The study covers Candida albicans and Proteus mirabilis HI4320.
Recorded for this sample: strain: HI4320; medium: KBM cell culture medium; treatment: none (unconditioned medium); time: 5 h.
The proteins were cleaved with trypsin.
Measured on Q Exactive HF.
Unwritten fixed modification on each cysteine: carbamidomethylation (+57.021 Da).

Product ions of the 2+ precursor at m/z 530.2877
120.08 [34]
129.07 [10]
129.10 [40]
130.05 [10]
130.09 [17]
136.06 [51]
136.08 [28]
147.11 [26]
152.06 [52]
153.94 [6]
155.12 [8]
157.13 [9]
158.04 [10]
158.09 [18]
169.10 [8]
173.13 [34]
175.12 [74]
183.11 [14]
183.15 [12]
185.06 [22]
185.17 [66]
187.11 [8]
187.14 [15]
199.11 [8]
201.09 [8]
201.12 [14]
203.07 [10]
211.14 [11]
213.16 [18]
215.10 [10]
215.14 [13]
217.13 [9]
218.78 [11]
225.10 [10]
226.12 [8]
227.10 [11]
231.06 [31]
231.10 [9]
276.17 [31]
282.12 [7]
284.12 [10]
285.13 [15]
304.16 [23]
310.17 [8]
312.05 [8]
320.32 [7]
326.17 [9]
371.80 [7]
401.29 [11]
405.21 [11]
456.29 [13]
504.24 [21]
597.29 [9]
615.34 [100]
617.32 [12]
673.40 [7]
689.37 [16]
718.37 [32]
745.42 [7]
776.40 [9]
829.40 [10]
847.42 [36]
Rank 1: VLETLAEER 99%
PTMs: none
Elemental formula: C45H78N12O17
Calculated monoisotopic mass: 1058.5608 Da
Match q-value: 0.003
Protein match: Shikimate kinase 1 (aroK, B4F0B0)
Position in protein: 132-140
Neutral mass: 1058.561 Da
Cleavage: one end was not made by the enzyme
Stretches of unproven order: V1-L2, A6-E7
Peak annotations:
- 175.12: y1
- 304.16: y2
- 504.24: y4
- 617.32: y5
- 718.37: y6
- 847.42: y7
- 213.16: b2
- 158.09: y1-NH3
- 829.40: y7-H2O
- 185.17: a2